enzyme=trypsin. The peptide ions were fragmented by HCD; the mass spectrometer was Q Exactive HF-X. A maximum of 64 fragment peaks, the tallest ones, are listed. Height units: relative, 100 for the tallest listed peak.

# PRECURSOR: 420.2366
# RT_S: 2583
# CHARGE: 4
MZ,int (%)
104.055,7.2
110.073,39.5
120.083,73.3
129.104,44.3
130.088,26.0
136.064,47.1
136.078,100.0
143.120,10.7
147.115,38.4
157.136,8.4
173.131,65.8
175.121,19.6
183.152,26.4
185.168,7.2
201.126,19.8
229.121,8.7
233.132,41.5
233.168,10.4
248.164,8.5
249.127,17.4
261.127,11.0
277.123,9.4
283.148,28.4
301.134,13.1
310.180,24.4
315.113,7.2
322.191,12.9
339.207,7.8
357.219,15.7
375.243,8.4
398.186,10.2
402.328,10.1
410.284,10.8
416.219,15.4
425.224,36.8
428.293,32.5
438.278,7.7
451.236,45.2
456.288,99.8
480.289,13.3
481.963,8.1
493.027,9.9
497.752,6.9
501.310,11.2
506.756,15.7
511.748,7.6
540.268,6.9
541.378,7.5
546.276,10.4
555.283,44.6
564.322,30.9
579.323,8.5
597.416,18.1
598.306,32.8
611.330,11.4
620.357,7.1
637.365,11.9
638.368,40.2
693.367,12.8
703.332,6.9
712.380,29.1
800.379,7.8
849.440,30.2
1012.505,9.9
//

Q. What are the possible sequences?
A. KVEVLPYHTMGLYK (confidence 99%)

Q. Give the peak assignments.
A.
  104.06 immonium M
  110.07 immonium H
  129.10 y_1-H2O
  130.09 y_1-NH3
  136.08 immonium Y
  147.12 y_1
  201.13 int. VE-CO
  229.12 int. VE
  233.13 int. PY-CO
  261.13 int. PY
  301.13 int. YH
  310.18 y_2
  339.21 b_3-H2O
  357.22 b_3
  398.19 int. PYH
  416.22 y_7-H2O++
  425.22 y_7++
  428.29 a_4
  438.28 b_4-H2O
  456.29 b_4
  480.29 y_4
  497.75 y_8-H2O++
  506.76 y_8++
  546.28 y_9-H2O++
  555.28 y_9++
  611.33 y_5
  712.38 y_6
  849.44 y_7
  1012.51 y_8

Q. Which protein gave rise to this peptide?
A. Pyruvate formate-lyase-activating enzyme (pflA, A0A2R8A0A5, Carnobacterium divergens), residues 201 to 214; number of other genes with the same peptide: 1.

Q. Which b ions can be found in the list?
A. b3 and b4.